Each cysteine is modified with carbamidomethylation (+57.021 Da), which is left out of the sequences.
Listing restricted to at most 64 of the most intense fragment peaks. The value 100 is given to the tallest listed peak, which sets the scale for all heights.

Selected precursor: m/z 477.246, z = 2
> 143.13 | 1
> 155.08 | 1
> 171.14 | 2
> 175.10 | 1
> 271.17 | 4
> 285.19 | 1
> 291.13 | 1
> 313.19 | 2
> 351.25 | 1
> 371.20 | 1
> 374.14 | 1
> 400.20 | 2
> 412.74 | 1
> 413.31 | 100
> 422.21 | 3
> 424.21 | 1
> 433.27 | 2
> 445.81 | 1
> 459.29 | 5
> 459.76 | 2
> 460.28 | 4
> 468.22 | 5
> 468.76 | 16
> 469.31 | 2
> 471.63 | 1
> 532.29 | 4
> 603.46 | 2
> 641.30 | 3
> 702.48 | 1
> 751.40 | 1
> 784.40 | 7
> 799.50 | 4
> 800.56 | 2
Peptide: unassigned

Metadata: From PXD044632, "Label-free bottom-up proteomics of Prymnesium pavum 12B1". Origin (species): Prymnesium parvum. Recorded for this sample: strain: 12B1; material: lyophilized cell pellet; extract: tryptic peptides (urea/SDS lysate). Protease used: trypsin. Acquisition details: instrument Orbitrap Fusion, fragmentation CID. Fragment masses are of low resolution, good to about 0.5 m/z.